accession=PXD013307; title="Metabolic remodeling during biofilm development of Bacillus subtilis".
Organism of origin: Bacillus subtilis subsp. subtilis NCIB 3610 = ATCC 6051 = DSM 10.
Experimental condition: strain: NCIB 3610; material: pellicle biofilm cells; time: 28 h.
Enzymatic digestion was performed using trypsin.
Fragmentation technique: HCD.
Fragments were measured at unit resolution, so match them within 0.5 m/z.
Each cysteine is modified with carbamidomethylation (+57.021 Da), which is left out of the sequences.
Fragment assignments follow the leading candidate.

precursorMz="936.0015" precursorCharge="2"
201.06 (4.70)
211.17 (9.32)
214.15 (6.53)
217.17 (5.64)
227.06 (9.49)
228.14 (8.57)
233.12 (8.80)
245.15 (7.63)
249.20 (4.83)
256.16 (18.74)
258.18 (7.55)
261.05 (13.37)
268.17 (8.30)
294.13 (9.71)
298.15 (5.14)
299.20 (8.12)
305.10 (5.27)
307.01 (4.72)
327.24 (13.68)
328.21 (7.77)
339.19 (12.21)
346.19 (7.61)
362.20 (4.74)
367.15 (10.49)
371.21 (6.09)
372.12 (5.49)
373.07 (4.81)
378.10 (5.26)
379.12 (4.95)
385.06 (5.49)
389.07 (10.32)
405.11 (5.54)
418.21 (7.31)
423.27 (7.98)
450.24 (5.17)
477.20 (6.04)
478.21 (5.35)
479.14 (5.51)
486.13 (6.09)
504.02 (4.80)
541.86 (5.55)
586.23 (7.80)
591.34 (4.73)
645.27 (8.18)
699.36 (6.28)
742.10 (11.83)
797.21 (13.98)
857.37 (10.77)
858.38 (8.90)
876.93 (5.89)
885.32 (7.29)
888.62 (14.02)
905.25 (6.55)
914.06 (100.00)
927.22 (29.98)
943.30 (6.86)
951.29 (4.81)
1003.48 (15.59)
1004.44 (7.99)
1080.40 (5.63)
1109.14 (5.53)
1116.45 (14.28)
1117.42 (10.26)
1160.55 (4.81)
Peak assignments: y2-NH3 201.06; a2 233.12; b2 261.05; y3-H2O 299.20; b3-H2O 371.21; b3 389.07; y4 418.21; b4 486.13; y7 645.27; y16++ 742.10; y10 888.62; prec-H2O++ 927.22; y11 1003.48; y11 M+1 1004.44; y12 1116.45; y12 M+1 1117.42
Call: MEQPIGVIDSGVGGLTVAK (prob. 90%)
Monoisotopic mass: 1869.9870 Da
Share of listed intensity explained: 29%
Observed mass: 1869.988 Da